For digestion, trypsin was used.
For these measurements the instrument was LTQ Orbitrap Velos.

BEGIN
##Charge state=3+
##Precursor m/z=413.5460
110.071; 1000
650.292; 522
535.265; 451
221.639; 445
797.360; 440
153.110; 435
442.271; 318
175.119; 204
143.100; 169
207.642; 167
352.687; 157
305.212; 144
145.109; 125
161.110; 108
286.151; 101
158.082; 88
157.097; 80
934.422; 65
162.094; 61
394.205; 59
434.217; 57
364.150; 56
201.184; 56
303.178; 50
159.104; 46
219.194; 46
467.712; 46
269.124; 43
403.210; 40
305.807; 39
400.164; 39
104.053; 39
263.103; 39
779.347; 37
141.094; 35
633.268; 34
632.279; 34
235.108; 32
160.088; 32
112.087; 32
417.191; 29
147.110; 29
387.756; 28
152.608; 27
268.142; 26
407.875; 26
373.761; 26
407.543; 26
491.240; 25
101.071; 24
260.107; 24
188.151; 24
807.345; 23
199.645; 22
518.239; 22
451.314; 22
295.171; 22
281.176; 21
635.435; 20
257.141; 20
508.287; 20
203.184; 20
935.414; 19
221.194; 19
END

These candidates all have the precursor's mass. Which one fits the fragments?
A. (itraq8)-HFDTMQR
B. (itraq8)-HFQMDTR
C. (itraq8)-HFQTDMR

Final answer: A, (itraq8)-HFDTMQR. Matched b and y ions stand at 11 for A, 6 for B and 6 for C.

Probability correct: 99%
What each peak is: {"y1": 175.119, "y2": 303.178, "y3": 434.217, "y4": 535.265, "y5": 650.292, "y6": 797.360, "b1": 442.271, "b1++": 221.639, "b2++": 295.171, "b3++": 352.687, "b4++": 403.210, "y2-NH3": 286.151, "y3-NH3": 417.191, "y4-NH3": 518.239, "y5-H2O": 632.279, "y5-NH3": 633.268, "y6-H2O": 779.347, "b4-H2O++": 394.205, "parent-H2O+++": 407.543, "parent-NH3+++": 407.875, "int FD-CO": 235.108, "int MQ": 260.107, "int FD": 263.103, "int FDT": 364.150, "Imm-Q": 101.071, "Imm-M": 104.053, "Imm-H": 110.071, "Imm-R-NH3": 112.087, "tag ion": 305.212}